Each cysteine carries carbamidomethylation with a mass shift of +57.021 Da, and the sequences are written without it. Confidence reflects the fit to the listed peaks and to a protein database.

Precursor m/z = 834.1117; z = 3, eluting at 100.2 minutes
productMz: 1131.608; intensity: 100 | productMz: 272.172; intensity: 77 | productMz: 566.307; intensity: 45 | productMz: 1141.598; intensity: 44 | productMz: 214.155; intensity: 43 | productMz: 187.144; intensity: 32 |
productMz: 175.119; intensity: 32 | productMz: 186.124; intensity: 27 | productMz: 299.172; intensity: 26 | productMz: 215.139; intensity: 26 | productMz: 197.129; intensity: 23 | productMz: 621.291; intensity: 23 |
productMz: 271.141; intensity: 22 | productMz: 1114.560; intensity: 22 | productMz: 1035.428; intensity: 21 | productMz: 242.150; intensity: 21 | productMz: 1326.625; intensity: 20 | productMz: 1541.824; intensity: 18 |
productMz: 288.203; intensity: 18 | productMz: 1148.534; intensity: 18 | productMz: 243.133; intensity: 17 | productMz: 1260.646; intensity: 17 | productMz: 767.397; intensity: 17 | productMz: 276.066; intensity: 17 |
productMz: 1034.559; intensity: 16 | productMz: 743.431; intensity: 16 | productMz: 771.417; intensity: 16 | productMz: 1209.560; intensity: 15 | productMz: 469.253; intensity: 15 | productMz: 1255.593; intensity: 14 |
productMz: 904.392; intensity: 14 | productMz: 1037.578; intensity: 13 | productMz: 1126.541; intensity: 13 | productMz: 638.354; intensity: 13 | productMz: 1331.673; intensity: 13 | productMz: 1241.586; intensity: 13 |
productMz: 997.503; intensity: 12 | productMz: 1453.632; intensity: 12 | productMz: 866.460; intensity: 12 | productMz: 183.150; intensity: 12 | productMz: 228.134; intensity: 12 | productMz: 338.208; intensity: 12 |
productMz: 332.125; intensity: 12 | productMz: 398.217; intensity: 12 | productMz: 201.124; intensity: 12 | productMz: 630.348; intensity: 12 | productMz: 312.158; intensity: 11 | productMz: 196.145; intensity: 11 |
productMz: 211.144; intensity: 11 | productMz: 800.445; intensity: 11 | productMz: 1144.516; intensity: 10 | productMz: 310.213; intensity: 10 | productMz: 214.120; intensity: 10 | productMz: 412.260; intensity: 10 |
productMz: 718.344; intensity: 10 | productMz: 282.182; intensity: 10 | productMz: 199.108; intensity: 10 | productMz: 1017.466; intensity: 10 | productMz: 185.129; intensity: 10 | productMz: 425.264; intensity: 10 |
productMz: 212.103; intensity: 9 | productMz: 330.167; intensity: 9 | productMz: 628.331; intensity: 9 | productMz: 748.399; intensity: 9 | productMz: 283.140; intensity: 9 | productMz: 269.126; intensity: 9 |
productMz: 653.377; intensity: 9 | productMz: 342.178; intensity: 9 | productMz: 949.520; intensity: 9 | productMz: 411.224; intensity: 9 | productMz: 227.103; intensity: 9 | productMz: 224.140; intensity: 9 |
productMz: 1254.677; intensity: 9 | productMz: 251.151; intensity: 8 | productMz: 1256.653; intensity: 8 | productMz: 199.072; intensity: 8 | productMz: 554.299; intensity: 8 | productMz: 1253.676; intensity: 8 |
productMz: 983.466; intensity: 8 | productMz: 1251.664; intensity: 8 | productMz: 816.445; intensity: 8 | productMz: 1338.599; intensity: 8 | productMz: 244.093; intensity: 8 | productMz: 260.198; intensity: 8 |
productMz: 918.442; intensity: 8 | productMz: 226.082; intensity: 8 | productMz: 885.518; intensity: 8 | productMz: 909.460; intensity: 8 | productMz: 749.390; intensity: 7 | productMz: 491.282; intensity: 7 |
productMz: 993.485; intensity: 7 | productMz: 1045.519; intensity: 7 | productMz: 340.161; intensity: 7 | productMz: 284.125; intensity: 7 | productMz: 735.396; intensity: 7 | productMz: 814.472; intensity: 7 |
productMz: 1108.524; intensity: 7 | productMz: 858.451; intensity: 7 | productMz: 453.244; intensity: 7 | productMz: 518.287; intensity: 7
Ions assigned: 175.12 is y1 +R, 288.20 is y2 +I, 425.26 is y3 +H, 554.30 is y4 +E, 653.38 is y5 +V, 800.45 is y6 +F, 469.25 is y7++ +H, 1034.56 is y8 +P, 1131.61 is y9 +P, 566.31 is y9++, 1260.65 is y10 +E, 1331.67 is y11 +A, 1541.82 is y13 +PL, 242.15 is b2 +QI, 771.42 is b7, 1114.56 is y9-NH3, 224.14 is b2-H2O, 338.21 is b3-NH3, 214.16 is a2, 743.43 is a7, 282.18 is int. PLA, 312.16 is int. LES-H2O, 330.17 is int. LES, 411.22 is int. PLAE
Leading candidate: QILESLSTSPLAEPPHFVEHIR [secure]
Modified residues: none
Elemental formula: C113H178N30O34
Calculated monoisotopic mass: 2499.3122 Da
Cleavages seen: 14 of 21
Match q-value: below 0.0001
Protein match: Protein N-terminal asparagine amidohydrolase (Ntan1, Q64311)
Neutral mass: 2499.313 Da
Order taken from the database: Q1-I2, L3-S7, T8-S9, P10-L11

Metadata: Sample source (organism): Mus musculus. Sample conditions: genotype: wild type. The proteins underwent trypsin digestion. Fragmentation: HCD.